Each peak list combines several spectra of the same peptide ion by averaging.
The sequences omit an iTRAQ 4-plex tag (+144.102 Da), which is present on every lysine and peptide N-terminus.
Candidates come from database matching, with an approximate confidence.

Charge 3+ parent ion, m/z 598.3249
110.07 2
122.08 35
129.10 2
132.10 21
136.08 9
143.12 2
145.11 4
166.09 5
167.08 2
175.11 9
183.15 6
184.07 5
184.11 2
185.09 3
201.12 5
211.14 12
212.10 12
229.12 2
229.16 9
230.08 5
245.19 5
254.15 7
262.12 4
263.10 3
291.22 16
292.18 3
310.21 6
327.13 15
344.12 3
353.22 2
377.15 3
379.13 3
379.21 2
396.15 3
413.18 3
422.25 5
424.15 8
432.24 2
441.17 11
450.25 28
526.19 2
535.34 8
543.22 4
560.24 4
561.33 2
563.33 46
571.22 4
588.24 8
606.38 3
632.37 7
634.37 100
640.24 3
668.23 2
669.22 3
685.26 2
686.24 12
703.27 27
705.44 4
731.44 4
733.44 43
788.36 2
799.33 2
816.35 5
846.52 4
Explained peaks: b5 (634.37); b4 (563.33); b6 (733.44); b3 (450.25); PNDNFD internal (703.27); y1 (132.10); PND internal (327.13); IP internal (211.14); PN internal (212.10); PNDN internal (441.17); a4 (535.34); PNDNF internal (588.24); IP-CO internal (183.15); VIP internal (310.21); ND internal (230.08); a3 (422.25); DI-CO internal (201.12); y2 (245.19); b7 (846.52); NF internal (262.12); cleaved tag (145.11); a6 (705.44); a5 (606.38); NDN internal (344.12); b1 (292.18); DNF internal (377.15); FD internal (263.10); PN-CO internal (184.11); b3-H2O (432.24); b2 (379.21); DI internal (229.12)
Likeliest peptide: FSALAVIPNDNFDII
Match probability: 99%
Elemental formula: C81[13C]3H129N18[15N]O24
Share of listed intensity explained: 68%
Source protein: Ubiquitin carboxyl-terminal hydrolase UCHL3 (UCHL3, Q8IKM8)
Location: 218-232
Order taken from the database: P8-D13

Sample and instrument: Organism(s): Plasmodium falciparum. Frag. method: HCD.